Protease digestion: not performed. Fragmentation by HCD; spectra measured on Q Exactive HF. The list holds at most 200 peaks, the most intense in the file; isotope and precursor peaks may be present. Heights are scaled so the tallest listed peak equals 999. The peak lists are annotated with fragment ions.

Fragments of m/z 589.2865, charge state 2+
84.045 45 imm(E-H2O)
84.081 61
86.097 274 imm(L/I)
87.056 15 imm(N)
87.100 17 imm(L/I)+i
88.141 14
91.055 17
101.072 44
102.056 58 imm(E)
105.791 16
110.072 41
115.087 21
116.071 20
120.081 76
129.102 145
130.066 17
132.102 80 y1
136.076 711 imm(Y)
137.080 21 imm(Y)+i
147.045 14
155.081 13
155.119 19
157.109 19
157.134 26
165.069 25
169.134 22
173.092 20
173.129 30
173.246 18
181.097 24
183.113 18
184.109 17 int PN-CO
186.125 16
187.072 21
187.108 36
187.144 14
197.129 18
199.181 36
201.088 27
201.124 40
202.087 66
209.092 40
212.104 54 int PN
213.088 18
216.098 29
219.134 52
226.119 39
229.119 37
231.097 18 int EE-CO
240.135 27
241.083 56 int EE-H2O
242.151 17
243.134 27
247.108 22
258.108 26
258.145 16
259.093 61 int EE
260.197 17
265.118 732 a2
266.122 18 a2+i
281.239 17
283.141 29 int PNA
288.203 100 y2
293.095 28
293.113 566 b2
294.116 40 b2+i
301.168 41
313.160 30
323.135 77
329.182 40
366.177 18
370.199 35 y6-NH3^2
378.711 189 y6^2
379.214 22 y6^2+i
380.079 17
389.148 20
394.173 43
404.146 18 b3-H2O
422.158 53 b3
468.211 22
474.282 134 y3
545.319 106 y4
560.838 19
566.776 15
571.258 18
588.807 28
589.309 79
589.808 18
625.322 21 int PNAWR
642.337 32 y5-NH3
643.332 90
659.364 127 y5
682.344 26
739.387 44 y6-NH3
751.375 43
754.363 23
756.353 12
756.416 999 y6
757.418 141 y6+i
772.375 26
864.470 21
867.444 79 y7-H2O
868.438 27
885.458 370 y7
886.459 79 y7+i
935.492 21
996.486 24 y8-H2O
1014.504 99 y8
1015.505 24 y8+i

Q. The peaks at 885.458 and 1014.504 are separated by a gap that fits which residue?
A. The difference is 129.046, which corresponds to glutamate (E), residue mass 129.043.

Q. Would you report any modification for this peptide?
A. Nope.

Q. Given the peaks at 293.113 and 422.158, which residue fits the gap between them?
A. The match is glutamate (E): gap 129.045, residue mass 129.043.

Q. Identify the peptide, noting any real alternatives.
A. YEEPNAWRI
Probability correct: 0.99

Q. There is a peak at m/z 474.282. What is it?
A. m/z 474.282, ion y3, the last 3 residues (WRI), charge 1+.

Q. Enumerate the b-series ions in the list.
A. b2 and b3.

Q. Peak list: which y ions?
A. y1, y2, y3, y4, y5, y6, y7 and y8.

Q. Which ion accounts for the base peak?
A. The ion y6 gives the peak at m/z 756.416; it corresponds to the last 6 residues (PNAWRI), charge 1+.